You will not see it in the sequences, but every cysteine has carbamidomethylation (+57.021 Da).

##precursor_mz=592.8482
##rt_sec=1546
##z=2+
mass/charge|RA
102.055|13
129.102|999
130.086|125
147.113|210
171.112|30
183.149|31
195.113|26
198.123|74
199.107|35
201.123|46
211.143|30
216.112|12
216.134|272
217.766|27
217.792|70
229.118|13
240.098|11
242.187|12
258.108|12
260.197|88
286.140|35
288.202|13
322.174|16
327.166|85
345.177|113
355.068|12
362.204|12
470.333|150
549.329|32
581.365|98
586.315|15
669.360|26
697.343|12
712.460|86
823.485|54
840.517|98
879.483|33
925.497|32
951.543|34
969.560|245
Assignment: SKEQLT[+27.9949]PLIK - probable
Mods: formylation on T6
Chemical formula: C53H93N13O17
Calculated monoisotopic mass: 1183.6812 Da
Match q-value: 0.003
Source protein: Apolipoprotein A-II (APOA2, P02652)
Residues: 68-77
Ion assignments:
y1 147.113
y2 260.197
y4 470.333
y6 712.460
y7 840.517
y8 969.560
y9^2 549.329
b2 216.134
b3 345.177
b5 586.315
b8 925.497
y1-18 129.102
y1-17 130.086
y2-18 242.187
y5-18 581.365
y7-17 823.485
y8-18 951.543
b2-18 198.123
b2-17 199.107
b3-18 327.166
PL-28 internal 183.149
PL internal 211.143
EQ-18 internal 240.098
EQ internal 258.108
immonium E 102.055

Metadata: The sample was prepared from Homo sapiens. Recorded for this sample: material: HDL from plasma; clinical group: healthy control (potential kidney donor). The peptides come from proteins digested with trypsin. Which instrument? Q Exactive.